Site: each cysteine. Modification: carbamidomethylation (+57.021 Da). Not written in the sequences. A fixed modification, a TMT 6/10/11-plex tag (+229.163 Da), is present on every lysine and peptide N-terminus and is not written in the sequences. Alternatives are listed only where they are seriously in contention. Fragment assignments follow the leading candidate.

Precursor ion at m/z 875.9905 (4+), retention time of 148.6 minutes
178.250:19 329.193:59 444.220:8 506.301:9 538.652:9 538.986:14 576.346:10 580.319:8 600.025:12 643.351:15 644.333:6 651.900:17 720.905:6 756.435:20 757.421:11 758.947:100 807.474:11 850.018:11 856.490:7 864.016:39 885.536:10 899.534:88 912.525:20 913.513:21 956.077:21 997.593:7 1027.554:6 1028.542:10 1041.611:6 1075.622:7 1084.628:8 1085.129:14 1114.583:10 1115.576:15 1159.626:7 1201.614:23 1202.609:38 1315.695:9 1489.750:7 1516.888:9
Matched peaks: y3 (329.19), y4 (444.22), y6 (644.33), y7 (757.42), y8 (856.49), y9 (913.51), y10 (1028.54), y11 (1115.58), y12 (1202.61), y13 (1315.70), y15 (1489.75), b7²⁺ (651.90), b9 (1516.89), b9²⁺ (758.95), b9³⁺ (506.30), b10²⁺ (807.47), b10³⁺ (538.65), b11²⁺ (864.02), b11³⁺ (576.35), b12²⁺ (899.53), b12³⁺ (600.03), b13²⁺ (956.08), b14-H2O²⁺ (997.59), b15-NH3²⁺ (1041.61), b16-H2O²⁺ (1084.63), b16-NH3²⁺ (1085.13), b10³⁺ 13C (538.99)
Likeliest peptide: KYRIPADVDPLAITSSLSSDGVLTVN[+0.9840]GPR (0.40) / something unlisted (0.60)
Precursor neutral mass: 3499.933 Da

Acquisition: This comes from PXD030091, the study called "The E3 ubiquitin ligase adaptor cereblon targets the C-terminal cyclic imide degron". Species listed for the study: Homo sapiens and Bos taurus. Conditions of this sample: material: eye lens; extract: tryptic peptides, high-pH reversed-phase fraction; fraction: 4. Cleaved with trypsin. Acquired on Orbitrap Fusion Lumos with HCD.